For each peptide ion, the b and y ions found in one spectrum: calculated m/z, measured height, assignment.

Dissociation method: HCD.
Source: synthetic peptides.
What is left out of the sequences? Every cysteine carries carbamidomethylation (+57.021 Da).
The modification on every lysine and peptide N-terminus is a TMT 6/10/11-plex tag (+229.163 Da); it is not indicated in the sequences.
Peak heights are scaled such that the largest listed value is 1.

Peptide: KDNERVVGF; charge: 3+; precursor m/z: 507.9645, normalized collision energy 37
166.086 0.120 "y1"; 223.108 0.070 "y2"; 294.218 0.080 "b1++"; 322.176 0.010 "y3"; 351.731 1.000 "b2++"; 408.753 0.070 "b3++"
473.274 0.080 "b4++"; 551.324 0.010 "b5++"; 577.346 0.060 "y5"; 600.859 0.020 "b6++"; 678.904 0.020 "b8++"; 702.455 0.020 "b2"
706.388 0.030 "y6"; 820.431 0.720 "y7"; 935.458 0.140 "y8"

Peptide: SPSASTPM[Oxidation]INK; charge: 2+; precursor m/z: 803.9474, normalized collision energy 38
317.202 1.000 "b1"; 376.276 0.310 "y1"; 414.255 0.020 "b2"; 424.249 0.050 "y5++"; 490.319 0.390 "y2"; 501.287 0.150 "b3"
572.324 0.240 "b4"; 603.403 0.210 "y3"; 645.850 0.020 "y10++"; 659.356 0.290 "b5"; 750.438 0.080 "y4"; 760.404 0.460 "b6"
847.491 0.220 "y5"; 857.457 0.020 "b7"; 948.539 0.030 "y6"; 1004.492 0.040 "b8"; 1035.571 0.040 "y7"; 1117.576 0.020 "b9"
1193.640 0.020 "y9"; 1290.693 0.090 "y10"

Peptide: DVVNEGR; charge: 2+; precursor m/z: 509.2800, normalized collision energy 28
175.119 0.200 "y1"; 232.140 1.000 "y2"; 345.197 0.280 "b1"; 361.183 0.030 "y3"; 444.266 0.180 "b2"; 475.226 0.030 "y4"
543.334 0.220 "b3"; 574.294 0.070 "y5"; 657.377 0.200 "b4"; 673.363 0.300 "y6"; 786.419 0.670 "b5"; 843.441 0.150 "b6"

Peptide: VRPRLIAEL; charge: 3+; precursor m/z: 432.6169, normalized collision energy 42
132.102 1.000 "y1"; 243.174 0.371 "b2++"; 291.700 0.029 "b3++"; 329.239 0.243 "b1"; 369.750 0.786 "b4++"; 426.292 0.614 "b5++"
482.835 0.671 "b6++"; 485.340 0.071 "b2"; 518.353 0.257 "b7++"; 582.393 0.071 "b3"; 582.874 0.086 "b8++"; 738.494 0.029 "b4"
811.504 0.086 "y7"; 851.578 0.043 "b5"

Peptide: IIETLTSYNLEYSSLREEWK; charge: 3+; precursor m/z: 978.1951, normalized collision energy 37
343.254 1.000 "b1"; 376.276 0.440 "y1"; 456.338 0.370 "b2"; 562.355 0.280 "y2"; 585.381 0.400 "b3"; 588.832 0.040 "y7++"
632.348 0.030 "y8++"; 686.429 0.290 "b4"; 691.398 0.100 "y3"; 713.880 0.260 "y9++"; 799.513 0.200 "b5"; 820.440 0.130 "y4"
834.943 0.050 "y11++"; 891.965 0.060 "y12++"; 900.560 0.170 "b6"; 973.497 0.080 "y13++"; 976.541 0.050 "y5"; 987.592 0.090 "b7"
1017.013 0.070 "y14++"; 1067.536 0.110 "y15++"; 1124.078 0.060 "y16++"; 1150.656 0.040 "b8"; 1174.602 0.100 "y17++"; 1176.657 0.040 "y7"
1186.115 0.050 "b18++"; 1239.124 0.100 "y18++"; 1263.689 0.060 "y8"; 1264.699 0.100 "b9"; 1295.666 0.160 "y19++"; 1426.753 0.050 "y9"

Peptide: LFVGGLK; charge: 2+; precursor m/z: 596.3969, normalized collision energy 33
343.254 0.840 "b1"; 376.276 0.340 "y1"; 489.360 0.080 "y2"; 490.323 0.650 "b2"; 546.381 0.200 "y3"; 589.391 0.540 "b3"
603.403 0.970 "y4"; 646.413 0.160 "b4"; 702.471 0.600 "y5"; 703.434 0.150 "b5"; 816.518 0.160 "b6"; 849.540 1.000 "y6"